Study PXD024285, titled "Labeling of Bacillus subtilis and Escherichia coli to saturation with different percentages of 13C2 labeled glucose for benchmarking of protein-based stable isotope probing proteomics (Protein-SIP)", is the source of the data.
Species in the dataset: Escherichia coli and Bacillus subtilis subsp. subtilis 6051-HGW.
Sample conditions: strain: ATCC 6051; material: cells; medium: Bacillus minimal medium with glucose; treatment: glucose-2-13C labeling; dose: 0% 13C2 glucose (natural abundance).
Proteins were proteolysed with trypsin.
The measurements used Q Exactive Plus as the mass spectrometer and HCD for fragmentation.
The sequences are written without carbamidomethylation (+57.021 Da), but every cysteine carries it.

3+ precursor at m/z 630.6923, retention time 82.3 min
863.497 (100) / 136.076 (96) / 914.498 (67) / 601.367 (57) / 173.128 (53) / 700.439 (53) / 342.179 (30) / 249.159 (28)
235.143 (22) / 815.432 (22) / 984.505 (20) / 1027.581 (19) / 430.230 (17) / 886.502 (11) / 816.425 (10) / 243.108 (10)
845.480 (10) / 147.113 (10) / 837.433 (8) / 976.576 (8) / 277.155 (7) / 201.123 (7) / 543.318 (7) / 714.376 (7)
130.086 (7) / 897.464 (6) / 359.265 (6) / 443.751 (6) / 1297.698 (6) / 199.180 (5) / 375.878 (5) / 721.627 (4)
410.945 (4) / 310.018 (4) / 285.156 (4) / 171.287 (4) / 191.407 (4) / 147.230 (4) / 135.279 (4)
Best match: SLNGLKSDVIYVNQVLK [99%]
Mods: none
Elemental formula: C85H144N22O26
Calculated monoisotopic mass: 1889.0622 Da
Explained intensity: 83%
Bond coverage: 8 of 16
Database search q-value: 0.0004
Protein: Probable peptidoglycan endopeptidase LytE (lytE, P54421)
Observed mass: 1889.055 Da
Order taken from the database: S1-L2, N3-D8, N13-Q14, V15-L16
What each peak is: 130.086 [y1-17]; 136.076 [imm(Y)]; 147.113 [y1]; 173.128 [a2]; 201.123 [b2]; 243.108 [internal NQ]; 249.159 [internal IY-28]; 277.155 [internal IY]; 285.156 [internal LNG]; 342.179 [internal VNQ]; 359.265 [y3]; 430.230 [internal KSDV]; 601.367 [y5]; 700.439 [y6]; 815.432 [b8]; 845.480 [y15(2+)]; 863.497 [y7]; 886.502 [a9]; 897.464 [b9-17]; 914.498 [b9]; 976.576 [y8]; 1027.581 [b10]